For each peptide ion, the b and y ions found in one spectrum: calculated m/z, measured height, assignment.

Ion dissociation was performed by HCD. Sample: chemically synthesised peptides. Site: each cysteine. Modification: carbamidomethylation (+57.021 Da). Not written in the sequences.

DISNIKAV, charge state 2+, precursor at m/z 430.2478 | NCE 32
(118.0863, 29) [y1];
(189.1234, 15) [y2];
(229.1183, 54) [b2];
(316.1503, 3) [b3];
(317.2183, 97) [y3];
(430.1932, 4) [b4];
(430.3024, 24) [y4];
(543.2773, 7) [b5];
(544.3453, 13) [y5];
(631.3774, 100) [y6];
(742.4094, 7) [b7]

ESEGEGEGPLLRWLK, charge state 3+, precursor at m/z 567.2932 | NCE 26
(147.1128, 2) [y1];
(217.0819, 4) [b2];
(260.1969, 1) [y2];
(301.6923, 1) [y4^2+];
(346.1245, 1) [b3];
(358.2343, 1) [y5^2+];
(446.2762, 1) [y3];
(463.3027, 3) [y7^2+];
(491.8135, 30) [y8^2+];
(532.1885, 1) [b5];
(556.3348, 7) [y9^2+];
(584.8455, 100) [y10^2+];
(602.3773, 1) [y4];
(649.3668, 16) [y11^2+];
(677.8775, 62) [y12^2+];
(715.4614, 1) [y5];
(742.3988, 18) [y13^2+];
(785.9149, 7) [y14^2+];
(828.5454, 1) [y6];
(925.5982, 1) [y7];
(982.6196, 2) [y8]

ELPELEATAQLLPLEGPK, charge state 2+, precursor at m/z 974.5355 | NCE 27
(243.1339, 7) [b2];
(244.1656, 3) [y2];
(301.1870, 15) [y3];
(340.1867, 29) [b3];
(430.2296, 5) [y4];
(469.2293, 37) [b4];
(543.3137, 2) [y5];
(582.3134, 10) [b5];
(583.8426, 1) [y11^2+];
(640.3665, 91) [y6];
(711.3560, 10) [b6];
(740.4245, 3) [y14^2+];
(753.4505, 44) [y7];
(782.3931, 9) [b7];
(853.4722, 100) [y16^2+];
(866.5346, 30) [y8];
(883.4407, 7) [b8];
(910.0142, 2) [y17^2+];
(954.4778, 6) [b9];
(994.5931, 37) [y9];
(1065.6302, 47) [y10];
(1082.5364, 5) [b10];
(1166.6780, 50) [y11];
(1195.6205, 11) [b11];
(1237.7151, 49) [y12];
(1308.7046, 4) [b12];
(1366.7577, 39) [y13];
(1405.7573, 1) [b13];
(1479.8417, 13) [y14];
(1608.8843, 6) [y15];
(1705.9371, 7) [y16]

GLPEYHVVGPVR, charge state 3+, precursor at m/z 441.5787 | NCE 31
(171.1128, 20) [b2];
(175.1190, 50) [y1];
(214.6344, 5) [y4^2+];
(371.2401, 14) [y3];
(382.2323, 18) [y7^2+];
(428.2616, 93) [y4];
(463.7640, 16) [y8^2+];
(527.3300, 100) [y5];
(576.8116, 51) [y10^2+];
(626.3984, 54) [y6];
(763.4573, 29) [y7];
(926.5207, 18) [y8];
(1055.5632, 7) [y9]

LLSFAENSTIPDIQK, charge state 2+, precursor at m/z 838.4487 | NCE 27
(147.1128, 4) [y1];
(227.1754, 16) [b2];
(275.1714, 7) [y2];
(314.2074, 11) [b3];
(388.2554, 8) [y3];
(461.2758, 1) [b4];
(503.2824, 2) [y4];
(532.3130, 3) [b5];
(600.3351, 100) [y5];
(661.3555, 2) [b6];
(681.8486, 1) [y12^2+];
(713.4192, 9) [y6];
(725.3646, 1) [y13^2+];
(775.3985, 2) [b7];
(781.9067, 2) [y14^2+];
(814.4669, 11) [y7];
(862.4305, 2) [b8];
(901.4989, 15) [y8];
(963.4782, 2) [b9];
(1015.5419, 21) [y9];
(1076.5623, 1) [b10];
(1144.5845, 21) [y10];
(1215.6216, 20) [y11];
(1362.6899, 7) [y12];
(1449.7220, 15) [y13]

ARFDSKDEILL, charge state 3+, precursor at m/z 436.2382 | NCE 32
(132.1019, 100) [y1];
(228.1455, 11) [b2];
(245.1860, 14) [y2];
(375.2139, 4) [b3];
(410.7010, 44) [b7^2+];
(475.2223, 56) [b8^2+];
(490.2408, 55) [b4];
(531.7643, 25) [b9^2+];
(577.2729, 24) [b5];
(705.3679, 32) [b6];
(820.3948, 42) [b7];
(949.4374, 25) [b8];
(1062.5215, 9) [b9]

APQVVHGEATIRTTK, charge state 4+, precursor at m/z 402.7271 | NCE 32
(147.1128, 17) [y1];
(169.0972, 12) [b2];
(248.1605, 4) [y2];
(297.1557, 2) [b3];
(326.1856, 6) [y9^3+];
(349.2082, 5) [y3];
(360.2242, 6) [y6^2+];
(371.8719, 38) [y10^3+];
(395.7427, 21) [y7^2+];
(404.8947, 13) [y11^3+];
(409.7114, 10) [b8^2+];
(437.9175, 11) [y12^3+];
(460.2640, 9) [y8^2+];
(480.6037, 4) [y13^3+];
(488.7747, 53) [y9^2+];
(505.3093, 14) [y4];
(512.9546, 18) [y14^3+];
(557.3042, 100) [y10^2+];
(606.8384, 26) [y11^2+];
(618.3933, 19) [y5];
(630.3464, 2) [b12^2+];
(656.3726, 20) [y12^2+];
(719.4410, 28) [y6];
(790.4781, 38) [y7];
(919.5208, 13) [y8];
(976.5422, 47) [y9];
(1113.6011, 6) [y10]

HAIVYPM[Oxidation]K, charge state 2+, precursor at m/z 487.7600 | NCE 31
(147.1128, 61) [y1];
(209.1033, 100) [b2];
(294.1482, 7) [y2];
(322.1874, 28) [b3];
(391.2010, 67) [y3];
(421.2558, 30) [b4];
(554.2643, 18) [y4];
(584.3191, 50) [b5];
(653.3327, 25) [y5];
(766.4167, 32) [y6];
(828.4073, 7) [b7];
(837.4539, 21) [y7]

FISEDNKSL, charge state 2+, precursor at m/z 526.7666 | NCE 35
(132.1019, 8) [y1];
(219.1339, 10) [y2];
(261.1598, 41) [b2];
(347.2289, 27) [y3];
(348.1918, 6) [b3];
(396.6903, 1) [y7^2+];
(461.2718, 19) [y4];
(576.2988, 19) [y5];
(592.2613, 2) [b5];
(705.3414, 10) [y6];
(792.3734, 100) [y7];
(905.4575, 8) [y8];
(921.4312, 2) [b8]

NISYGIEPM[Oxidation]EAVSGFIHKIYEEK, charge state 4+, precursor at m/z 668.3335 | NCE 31
(147.1128, 13) [y1];
(228.1343, 37) [b2];
(276.1554, 9) [y2];
(315.1663, 7) [b3];
(405.1980, 3) [y3];
(473.7533, 6) [y7^2+];
(530.2953, 4) [y8^2+];
(535.2511, 10) [b5];
(568.2613, 5) [y4];
(631.9854, 100) [y16^3+];
(648.3351, 11) [b6];
(675.8563, 17) [y11^2+];
(681.3454, 6) [y5];
(725.3904, 22) [y12^2+];
(760.9090, 17) [y13^2+];
(777.3777, 11) [b7];
(809.4404, 8) [y6];
(825.4303, 24) [y14^2+];
(898.9480, 4) [y15^2+];
(946.4993, 10) [y7];
(947.4744, 49) [y16^2+];
(1011.9957, 8) [y17^2+];
(1097.0485, 7) [y19^2+];
(1350.7052, 5) [y11]